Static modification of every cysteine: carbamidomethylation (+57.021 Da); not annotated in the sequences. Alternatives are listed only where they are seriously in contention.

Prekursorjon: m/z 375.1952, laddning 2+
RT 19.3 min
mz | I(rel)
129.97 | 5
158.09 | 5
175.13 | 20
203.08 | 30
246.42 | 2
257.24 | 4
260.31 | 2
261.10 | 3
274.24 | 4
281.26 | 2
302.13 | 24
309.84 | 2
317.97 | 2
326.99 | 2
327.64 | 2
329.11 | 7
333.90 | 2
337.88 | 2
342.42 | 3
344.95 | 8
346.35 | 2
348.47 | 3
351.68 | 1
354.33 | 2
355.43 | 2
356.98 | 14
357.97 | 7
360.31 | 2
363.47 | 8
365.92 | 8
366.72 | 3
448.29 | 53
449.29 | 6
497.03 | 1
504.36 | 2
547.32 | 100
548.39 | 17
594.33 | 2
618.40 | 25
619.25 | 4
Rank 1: MAVAMAR
Chance of being right: 98%
Competing matches: -
Modifications: none
Molecular formula: C30H56N10O8S2
Theoretical neutral mass: 748.3724 Da
Share of listed intensity explained: 73%
Organism: Trypanosoma brucei
Measured neutral mass: 748.376 Da
Order taken from the database: A4-R7
Fragment ions:
158.09 → y1-NH3
175.13 → y1 or a2
203.08 → b2
302.13 → b3
309.84 → y6 2+
448.29 → y4
449.29 → y4 isotope
547.32 → y5
548.39 → y5 isotope
618.40 → y6
619.25 → y6 isotope

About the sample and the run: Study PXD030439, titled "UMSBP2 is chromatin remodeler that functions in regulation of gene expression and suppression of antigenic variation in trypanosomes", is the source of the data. Source species: Trypanosoma brucei. The sample: material: cell lysate; treatment: affinity pull-down with TbUMSBP2 bait; extract: high-salt eluate, SDS-PAGE gel band, tryptic digest. Peptides were generated by digestion with trypsin. Setup: LTQ Orbitrap, CID. Fragment m/z values are accurate only to about 0.5.